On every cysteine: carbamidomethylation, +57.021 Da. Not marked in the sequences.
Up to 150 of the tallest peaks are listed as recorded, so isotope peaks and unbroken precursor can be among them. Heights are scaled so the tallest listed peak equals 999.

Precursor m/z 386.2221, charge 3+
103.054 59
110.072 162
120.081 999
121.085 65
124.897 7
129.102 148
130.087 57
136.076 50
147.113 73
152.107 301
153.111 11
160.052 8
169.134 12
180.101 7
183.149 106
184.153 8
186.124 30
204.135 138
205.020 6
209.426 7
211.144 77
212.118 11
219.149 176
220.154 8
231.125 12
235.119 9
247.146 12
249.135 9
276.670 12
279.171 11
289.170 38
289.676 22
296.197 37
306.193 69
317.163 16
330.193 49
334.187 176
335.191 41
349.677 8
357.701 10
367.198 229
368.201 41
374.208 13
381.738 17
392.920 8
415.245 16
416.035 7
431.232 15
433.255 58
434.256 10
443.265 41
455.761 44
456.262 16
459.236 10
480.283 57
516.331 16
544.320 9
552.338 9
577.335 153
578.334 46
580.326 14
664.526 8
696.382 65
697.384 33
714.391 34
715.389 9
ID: FVK[Crotonyl]HPIYGK
Probability: 0.99
Close rivals: none in contention
Modifications: crotonylation on K3 | Molecular formula: C58H85N13O12 | Mass error: +0.3 ppm | Backbone bonds with an ion: 7 of 8 | Measured neutral mass: 1155.644 Da | Order taken from the database: F1-V2
Annotated peaks: 110.072 Imm-H | 120.081 Imm-F | 121.085 Imm-F+i | 129.102 y1-H2O | 130.087 y1-NH3 | 136.076 Imm-Y | 147.113 y1 | 183.149 internal PI-CO | 184.153 internal PI-CO+i | 186.124 y2-H2O | 204.135 y2 | 211.144 internal PI | 219.149 a2 | 220.154 a2+i | 235.119 internal HP | 247.146 b2 | 289.170 y5²⁺ | 296.197 internal VK[Crotonyl] | 306.193 internal K[Crotonyl]H-CO | 334.187 internal K[Crotonyl]H | 335.191 internal K[Crotonyl]H+i | 357.701 y6²⁺ | 367.198 y3 | 368.201 y3+i | 374.208 internal PIY | 431.232 internal PIYG | 433.255 internal VK[Crotonyl]H | 434.256 internal VK[Crotonyl]H+i | 443.265 b3 | 455.761 y7²⁺ | 456.262 y7²⁺+i | 480.283 y4 | 577.335 y5 | 578.334 y5+i | 580.326 b4 | 714.391 y6 | 715.389 y6+i

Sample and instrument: The biological material was derived from Escherichia coli. Recorded for this sample: material: whole-cell protein; genotype: wild type; extract: crotonyl-lysine peptide enrichment. Digestion was done with trypsin. Which instrument and fragmentation? Q Exactive and HCD.